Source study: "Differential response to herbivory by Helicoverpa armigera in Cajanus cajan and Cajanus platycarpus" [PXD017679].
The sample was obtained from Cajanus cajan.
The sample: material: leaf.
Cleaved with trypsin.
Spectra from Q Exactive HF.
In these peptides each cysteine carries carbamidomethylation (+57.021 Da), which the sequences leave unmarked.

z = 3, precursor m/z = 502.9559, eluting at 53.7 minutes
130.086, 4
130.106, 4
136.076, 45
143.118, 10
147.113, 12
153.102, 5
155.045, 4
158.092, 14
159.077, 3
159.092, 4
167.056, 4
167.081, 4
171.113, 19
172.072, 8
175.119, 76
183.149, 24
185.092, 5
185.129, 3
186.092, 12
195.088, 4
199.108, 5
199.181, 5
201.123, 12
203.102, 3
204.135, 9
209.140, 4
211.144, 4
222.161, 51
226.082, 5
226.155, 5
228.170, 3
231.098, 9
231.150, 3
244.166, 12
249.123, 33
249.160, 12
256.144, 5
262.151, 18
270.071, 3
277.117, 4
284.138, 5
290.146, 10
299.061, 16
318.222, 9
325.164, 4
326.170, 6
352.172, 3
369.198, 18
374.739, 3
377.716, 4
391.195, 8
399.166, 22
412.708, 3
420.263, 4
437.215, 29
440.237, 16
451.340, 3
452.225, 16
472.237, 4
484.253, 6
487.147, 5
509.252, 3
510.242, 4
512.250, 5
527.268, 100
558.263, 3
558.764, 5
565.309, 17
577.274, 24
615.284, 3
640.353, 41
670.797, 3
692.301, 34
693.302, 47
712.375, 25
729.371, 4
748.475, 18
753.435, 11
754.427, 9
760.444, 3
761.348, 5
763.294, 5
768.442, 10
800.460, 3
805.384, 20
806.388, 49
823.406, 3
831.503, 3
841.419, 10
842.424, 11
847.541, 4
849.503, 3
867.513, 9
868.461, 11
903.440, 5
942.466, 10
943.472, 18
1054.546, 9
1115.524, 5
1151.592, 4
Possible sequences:
* VKKPWDIISAGHR - 0.99
Modified residues: none | Mass error: -0.5 ppm | Share of listed intensity explained: 31% | Bond coverage: 10 of 12 | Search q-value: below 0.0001 | Taxon: Cajanus cajan | Observed mass: 1505.846 Da
Ions assigned: 175.12 y1 | 369.20 y3 | 440.24 y4 | 527.27 y5 | 640.35 y6 | 753.44 y7 | 868.46 y8 | 1054.55 y9 | 1151.59 y10 | 228.17 b2 | 754.43 b6 | 377.72 b6^2 | 867.51 b7 | 158.09 y1-17 | 352.17 y3-17 | 509.25 y5-18 | 510.24 y5-17 | 211.14 b2-17 | 849.50 b7-18 | 399.17 internal PWD | 512.25 internal PWDI | 159.09 Imm-W
Likely co-fragmented peptide: FENGDTEFKFDR (3+), giving 277.12 b2 | 290.15 y2 | 437.22 y3 | 565.31 y4 | 712.38 y5 | 841.42 y6 | 942.47 y7